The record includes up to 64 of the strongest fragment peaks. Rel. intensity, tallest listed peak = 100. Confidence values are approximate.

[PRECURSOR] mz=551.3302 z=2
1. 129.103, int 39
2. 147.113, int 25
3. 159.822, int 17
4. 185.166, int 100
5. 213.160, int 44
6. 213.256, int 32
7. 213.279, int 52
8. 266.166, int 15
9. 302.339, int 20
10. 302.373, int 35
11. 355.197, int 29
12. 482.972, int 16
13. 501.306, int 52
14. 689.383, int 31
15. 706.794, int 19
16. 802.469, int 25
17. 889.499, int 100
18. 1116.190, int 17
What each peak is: y8 889.50; a2 185.17; y4 501.31; b2 213.16; y1-H2O 129.10; y6 689.38; PEK internal 355.20; y1 147.11; y7 802.47
Putative peptide: VLSLSTPEKK
P(correct): 99%
Mods: none
Calculated monoisotopic mass: 1100.6441 Da
Error: +1.6 ppm
Cleavages seen: 5 of 9
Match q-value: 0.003
Neutral mass: 1100.646 Da
Order taken from the database: V1-L2, S5-T6, P7-K9

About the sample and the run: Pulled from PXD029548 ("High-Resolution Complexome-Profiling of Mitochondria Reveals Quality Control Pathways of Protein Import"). Sample from Saccharomyces cerevisiae. The sample: material: isolated mitochondria; extract: digitonin-solubilised protein complexes, blue native gel slice; fraction: gel slice 113. Peptides were produced with trypsin as the protease. Tandem mass spectra were obtained on Orbitrap Exploris 480.